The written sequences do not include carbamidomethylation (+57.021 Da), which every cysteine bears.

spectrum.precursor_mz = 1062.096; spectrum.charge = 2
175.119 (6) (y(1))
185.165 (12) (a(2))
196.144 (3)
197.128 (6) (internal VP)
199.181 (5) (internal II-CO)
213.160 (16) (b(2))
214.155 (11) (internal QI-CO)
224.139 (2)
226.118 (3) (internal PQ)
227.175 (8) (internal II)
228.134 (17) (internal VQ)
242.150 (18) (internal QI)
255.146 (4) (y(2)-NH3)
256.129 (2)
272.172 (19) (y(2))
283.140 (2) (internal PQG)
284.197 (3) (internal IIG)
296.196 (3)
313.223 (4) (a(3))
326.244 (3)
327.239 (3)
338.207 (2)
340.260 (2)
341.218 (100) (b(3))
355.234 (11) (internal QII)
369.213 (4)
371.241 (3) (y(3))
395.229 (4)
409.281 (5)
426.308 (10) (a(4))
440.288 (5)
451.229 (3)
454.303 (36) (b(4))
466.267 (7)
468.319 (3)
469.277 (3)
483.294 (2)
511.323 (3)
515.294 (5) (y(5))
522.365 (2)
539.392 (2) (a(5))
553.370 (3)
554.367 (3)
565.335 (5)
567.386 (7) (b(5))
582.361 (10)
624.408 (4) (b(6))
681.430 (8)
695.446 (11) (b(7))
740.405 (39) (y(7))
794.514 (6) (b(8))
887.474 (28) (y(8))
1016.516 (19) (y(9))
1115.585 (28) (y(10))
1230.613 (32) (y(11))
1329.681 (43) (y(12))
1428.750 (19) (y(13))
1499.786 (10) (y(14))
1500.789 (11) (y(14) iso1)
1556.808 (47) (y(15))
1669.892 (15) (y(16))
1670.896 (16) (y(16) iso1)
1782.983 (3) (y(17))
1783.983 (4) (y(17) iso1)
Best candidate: IVQIIGAVVDVEFPQGSVPR (prob. 0.99)
PTMs: none; Elemental formula: C97H159N25O28; Monoisotopic mass: 2122.1786 Da; Intensity explained: 87%; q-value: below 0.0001; Source protein: ATP synthase subunit beta (atpD, B6EHG4); Location: 6-25; Measured neutral mass: 2122.177 Da; Stretches of unproven order: I1-V2, P14-Q15, G16-S17

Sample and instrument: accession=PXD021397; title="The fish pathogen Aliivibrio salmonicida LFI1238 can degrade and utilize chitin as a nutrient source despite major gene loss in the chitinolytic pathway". Organism of origin: Aliivibrio salmonicida LFI1238. The sample: strain: LFI1238; medium: minimal medium with 1% beta-chitin as sole carbon source; time: mid-exponential phase. The protein sample was treated with trypsin for digestion. Measured on Q Exactive (HCD).